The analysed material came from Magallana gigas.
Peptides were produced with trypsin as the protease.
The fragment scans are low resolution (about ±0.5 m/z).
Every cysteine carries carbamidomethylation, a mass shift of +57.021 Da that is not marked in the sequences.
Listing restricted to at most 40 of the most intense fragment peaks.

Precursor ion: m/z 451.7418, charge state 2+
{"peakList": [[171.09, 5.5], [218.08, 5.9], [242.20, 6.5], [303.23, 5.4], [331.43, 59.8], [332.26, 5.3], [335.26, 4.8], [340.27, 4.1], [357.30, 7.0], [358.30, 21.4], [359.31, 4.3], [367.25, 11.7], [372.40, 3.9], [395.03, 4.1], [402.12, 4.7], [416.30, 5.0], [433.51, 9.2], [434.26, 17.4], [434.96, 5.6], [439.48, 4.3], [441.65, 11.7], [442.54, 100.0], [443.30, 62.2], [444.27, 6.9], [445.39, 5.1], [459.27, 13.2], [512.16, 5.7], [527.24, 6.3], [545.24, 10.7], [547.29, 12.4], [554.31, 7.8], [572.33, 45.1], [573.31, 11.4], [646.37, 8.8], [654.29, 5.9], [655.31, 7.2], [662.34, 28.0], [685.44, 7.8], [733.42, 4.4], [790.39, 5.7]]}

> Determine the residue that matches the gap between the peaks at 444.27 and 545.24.
Between the peaks lies a gap of 100.97, matching threonine (T), for which the residue mass is 101.05.

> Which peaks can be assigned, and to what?
218.08 b2 | 303.23 a3 | 340.27 y3-18 | 358.30 y3 | 359.31 y3+i | 416.30 a4 | 442.54 p-18^2 | 444.27 b4 | 459.27 y4 | 527.24 b5-18 | 545.24 b5 | 554.31 y5-18 | 572.33 y5 | 573.31 y5+i | 685.44 y6

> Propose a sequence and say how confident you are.
CGILTPNK
Match confidence: 99%

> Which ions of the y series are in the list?
y3, y4, y5 and y6.

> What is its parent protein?
Calcium-transporting ATPase (CGI_10023684, K1QZU8), residues 710 to 717 (shared; other genes: 1).